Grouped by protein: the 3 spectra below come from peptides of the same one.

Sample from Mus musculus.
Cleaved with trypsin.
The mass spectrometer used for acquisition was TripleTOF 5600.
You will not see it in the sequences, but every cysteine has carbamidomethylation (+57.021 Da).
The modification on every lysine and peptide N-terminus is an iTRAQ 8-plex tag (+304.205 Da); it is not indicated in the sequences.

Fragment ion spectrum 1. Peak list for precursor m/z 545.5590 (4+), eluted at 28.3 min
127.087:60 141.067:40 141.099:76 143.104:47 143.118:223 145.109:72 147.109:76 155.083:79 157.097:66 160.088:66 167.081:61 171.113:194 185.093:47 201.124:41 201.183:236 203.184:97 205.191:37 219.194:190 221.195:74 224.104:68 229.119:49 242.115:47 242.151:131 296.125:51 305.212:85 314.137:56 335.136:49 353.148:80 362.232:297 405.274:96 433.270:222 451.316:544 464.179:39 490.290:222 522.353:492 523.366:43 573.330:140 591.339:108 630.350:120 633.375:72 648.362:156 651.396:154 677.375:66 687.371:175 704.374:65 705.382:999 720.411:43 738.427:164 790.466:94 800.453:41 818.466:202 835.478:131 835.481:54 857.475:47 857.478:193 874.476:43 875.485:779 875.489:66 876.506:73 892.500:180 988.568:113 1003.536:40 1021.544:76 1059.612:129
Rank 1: GAGTGGLGLAVEGPSEAK
Chance of being right: 0.99
Ions assigned: 451.316 = y1; 522.353 = y2; 651.396 = y3; 738.427 = y4; 835.481 = y5; 892.500 = y6; 1021.544 = y7; 362.232 = b1; 433.270 = b2; 490.290 = b3; 591.339 = b4; 648.362 = b5; 705.382 = b6; 818.466 = b7; 875.489 = b8; 988.568 = b9; 1059.612 = b10; 720.411 = y4-H2O; 1003.536 = y7-H2O; 573.330 = b4-H2O; 630.350 = b5-H2O; 687.371 = b6-H2O; 800.453 = b7-H2O; 857.478 = b8-H2O; 405.274 = a2; 790.466 = a7; 127.087 = int GP-CO; 143.118 = int GL-CO; 155.083 = int GP; 157.097 = int PS-CO; 167.081 = int PS-H2O; 171.113 = int GL; 185.093 = int PS; 201.124 = int VE-CO; 224.104 = int GPS-H2O; 229.119 = int VE; 242.115 = int GPS; 242.151 = int GLA; 305.212 = cleaved tag

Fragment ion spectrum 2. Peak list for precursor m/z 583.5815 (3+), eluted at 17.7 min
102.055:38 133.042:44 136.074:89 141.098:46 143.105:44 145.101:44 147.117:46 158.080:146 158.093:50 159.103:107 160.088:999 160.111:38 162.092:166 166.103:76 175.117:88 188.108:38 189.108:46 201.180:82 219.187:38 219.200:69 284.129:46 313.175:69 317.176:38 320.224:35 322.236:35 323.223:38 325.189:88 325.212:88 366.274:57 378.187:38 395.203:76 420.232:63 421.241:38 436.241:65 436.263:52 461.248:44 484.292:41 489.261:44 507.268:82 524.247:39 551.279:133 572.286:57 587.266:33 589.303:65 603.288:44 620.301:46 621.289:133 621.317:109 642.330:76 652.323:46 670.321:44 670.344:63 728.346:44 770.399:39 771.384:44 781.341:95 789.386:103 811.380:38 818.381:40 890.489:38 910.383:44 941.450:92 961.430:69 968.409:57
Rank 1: MDCQECPEGYR
Chance of being right: 0.99
Ions assigned: 175.117 = y1; 395.203 = y3; 524.247 = y4; 621.289 = y5; 781.341 = y6; 910.383 = y7; 551.279 = b2; 968.409 = b5; 158.093 = y1-NH3; 603.288 = y5-H2O; 102.055 = immonium E; 133.042 = immonium C(cam); 136.074 = immonium Y

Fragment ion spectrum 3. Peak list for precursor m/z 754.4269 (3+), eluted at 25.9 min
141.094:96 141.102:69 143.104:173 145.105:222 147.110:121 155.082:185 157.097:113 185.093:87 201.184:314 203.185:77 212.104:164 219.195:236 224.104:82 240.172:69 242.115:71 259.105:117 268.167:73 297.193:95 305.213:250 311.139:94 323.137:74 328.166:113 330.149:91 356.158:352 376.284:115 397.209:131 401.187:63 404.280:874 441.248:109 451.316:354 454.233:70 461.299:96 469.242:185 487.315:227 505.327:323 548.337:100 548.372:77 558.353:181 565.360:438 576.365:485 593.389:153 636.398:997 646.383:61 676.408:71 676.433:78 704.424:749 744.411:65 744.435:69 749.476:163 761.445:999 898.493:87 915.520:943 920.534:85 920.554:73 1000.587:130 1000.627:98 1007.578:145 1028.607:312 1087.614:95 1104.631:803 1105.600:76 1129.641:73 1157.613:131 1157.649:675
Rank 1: VTAQGPGLEPSGNIANK
Chance of being right: 0.99
Ions assigned: 451.316 = y1; 565.360 = y2; 636.398 = y3; 749.476 = y4; 920.554 = y6; 1007.578 = y7; 1104.631 = y8; 404.280 = b1; 505.327 = b2; 576.365 = b3; 704.424 = b4; 761.445 = b5; 915.520 = b7; 1028.607 = b8; 1157.649 = b9; 548.337 = y2-NH3; 1087.614 = y8-NH3; 487.315 = b2-H2O; 558.353 = b3-H2O; 744.411 = b5-NH3; 898.493 = b7-NH3; 376.284 = a1; 548.372 = a3; 676.433 = a4; 155.082 = int GP; 157.097 = int PS-CO; 185.093 = int PS; 212.104 = int GPG; 224.104 = int PSG-H2O; 242.115 = int PSG; 259.105 = int SGN; 268.167 = int PGL; 356.158 = int PSGN; 397.209 = int PGLE; 469.242 = int PSGNI; 305.213 = cleaved tag

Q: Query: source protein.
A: Filamin-A (Flna, Q8BTM8).